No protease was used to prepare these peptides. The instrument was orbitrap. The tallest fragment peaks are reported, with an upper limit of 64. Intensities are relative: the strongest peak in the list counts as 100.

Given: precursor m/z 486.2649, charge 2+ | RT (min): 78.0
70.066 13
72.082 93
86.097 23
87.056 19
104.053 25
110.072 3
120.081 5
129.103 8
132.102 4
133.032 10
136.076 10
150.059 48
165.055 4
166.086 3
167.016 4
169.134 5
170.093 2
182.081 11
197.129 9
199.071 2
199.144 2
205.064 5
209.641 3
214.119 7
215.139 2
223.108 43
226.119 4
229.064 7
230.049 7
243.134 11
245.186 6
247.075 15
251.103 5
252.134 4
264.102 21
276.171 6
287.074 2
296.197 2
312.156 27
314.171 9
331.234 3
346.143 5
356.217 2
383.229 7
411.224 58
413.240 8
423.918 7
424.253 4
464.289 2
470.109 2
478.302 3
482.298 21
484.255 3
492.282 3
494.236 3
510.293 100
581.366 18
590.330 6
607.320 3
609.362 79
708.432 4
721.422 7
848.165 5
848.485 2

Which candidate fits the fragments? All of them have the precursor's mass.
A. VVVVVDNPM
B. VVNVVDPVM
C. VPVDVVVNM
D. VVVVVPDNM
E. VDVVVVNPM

VPVDVVVNM, labeled C.

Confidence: near certain
Peaks accounted for: b_5 (510.293), imm V (72.082), b_6 (609.362), b_4 (411.224), y_1 (150.059), internal PVD (312.156), imm M (104.053), y_2 (264.102), a_5 (482.298), imm N (87.056), a_6 (581.366), y_2-17 (247.075), imm P (70.066), b_2 (197.129), internal VDV (314.171), internal VDVV (413.240), internal VN (214.119), a_4 (383.229), y_3-17 (346.143), a_2 (169.134), b_7 (708.432), b_5-18 (492.282), b_3 (296.197), internal VV (199.144)